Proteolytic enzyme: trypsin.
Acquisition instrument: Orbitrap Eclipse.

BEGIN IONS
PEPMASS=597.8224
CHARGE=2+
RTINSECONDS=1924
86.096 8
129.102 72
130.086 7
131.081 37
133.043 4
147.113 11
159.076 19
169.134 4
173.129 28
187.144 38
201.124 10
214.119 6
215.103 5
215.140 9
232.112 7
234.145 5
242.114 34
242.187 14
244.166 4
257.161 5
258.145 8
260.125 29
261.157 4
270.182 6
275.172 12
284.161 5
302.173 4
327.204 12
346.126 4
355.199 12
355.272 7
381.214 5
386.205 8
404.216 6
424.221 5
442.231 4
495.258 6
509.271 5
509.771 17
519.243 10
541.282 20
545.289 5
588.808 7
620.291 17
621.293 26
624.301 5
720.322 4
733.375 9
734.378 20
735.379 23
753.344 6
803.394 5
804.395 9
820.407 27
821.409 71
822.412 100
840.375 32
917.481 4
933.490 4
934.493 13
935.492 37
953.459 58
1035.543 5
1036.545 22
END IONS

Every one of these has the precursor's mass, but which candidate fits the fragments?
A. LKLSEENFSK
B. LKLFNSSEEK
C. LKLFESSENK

Choose A, LKLSEENFSK. Matches among the b and y ions: 11 for A, 6 for B and 8 for C.

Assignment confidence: secure
Marked peaks:
y1-H2O	129.102
y8	953.459
y7	840.375
y9^2	541.282
b2	242.187
y1	147.113
imm L/I	86.096
y1-NH3	130.086
b3	355.272
y4	495.258
y6	753.344
y5	624.301
y2	234.145
y3	381.214